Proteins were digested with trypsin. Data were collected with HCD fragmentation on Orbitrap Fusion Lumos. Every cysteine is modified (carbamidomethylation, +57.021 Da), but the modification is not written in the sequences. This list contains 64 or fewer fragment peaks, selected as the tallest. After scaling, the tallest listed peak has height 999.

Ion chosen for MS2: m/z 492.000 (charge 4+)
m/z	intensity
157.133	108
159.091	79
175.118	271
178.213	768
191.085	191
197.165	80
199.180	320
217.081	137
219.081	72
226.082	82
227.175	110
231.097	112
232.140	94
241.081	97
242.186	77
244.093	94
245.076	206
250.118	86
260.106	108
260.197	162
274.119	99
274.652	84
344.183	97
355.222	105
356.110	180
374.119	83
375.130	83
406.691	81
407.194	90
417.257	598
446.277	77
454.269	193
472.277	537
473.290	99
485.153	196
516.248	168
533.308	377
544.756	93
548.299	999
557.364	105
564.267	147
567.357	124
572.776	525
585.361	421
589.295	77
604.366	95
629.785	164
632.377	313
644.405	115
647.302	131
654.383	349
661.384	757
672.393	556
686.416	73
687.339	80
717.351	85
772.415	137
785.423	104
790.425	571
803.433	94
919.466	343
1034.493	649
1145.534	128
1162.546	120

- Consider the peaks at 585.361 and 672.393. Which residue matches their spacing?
  The difference is 87.032, which corresponds to serine (S), residue mass 87.032.

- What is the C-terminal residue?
  That is arginine (R).

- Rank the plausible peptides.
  {"KLTELSMQDEELMK[GG]R": "99%"}

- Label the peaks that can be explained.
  {"175.118": "y1 +R", "417.257": "y2 +K[GG]", "548.299": "y3 +M", "274.652": "y3++", "661.384": "y4 +L", "790.425": "y5 +E", "919.466": "y6 +E", "1034.493": "y7 +D", "1162.546": "y8 +Q", "647.302": "y9++ +M", "242.186": "b2 +KL", "472.277": "b4 +TE", "585.361": "b5 +L", "672.393": "b6 +S", "803.433": "b7 +M", "772.415": "y5-H2O", "1145.534": "y8-NH3", "572.776": "y8-H2O++", "454.269": "b4-H2O", "654.383": "b6-H2O", "785.423": "b7-H2O", "557.364": "a5", "191.085": "internal SM-CO", "217.081": "internal DE-CO", "219.081": "internal SM", "231.097": "internal TE", "244.093": "internal QD", "245.076": "internal DE", "260.106": "internal MQ", "344.183": "internal LTE", "356.110": "internal DEE-H2O", "374.119": "internal DEE"}

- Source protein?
  Mitochondrial import inner membrane translocase subunit Tim10 (TIMM10, P62072), residues 68 to 82.

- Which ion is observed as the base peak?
  The peak at m/z 548.299 is y3: the last 3 residues (MKR), charge 1+.

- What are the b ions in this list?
  b2, b4, b5, b6 and b7.

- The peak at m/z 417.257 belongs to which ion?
  Peak m/z 417.257 -> y2: the last 2 residues (KR), charge 1+.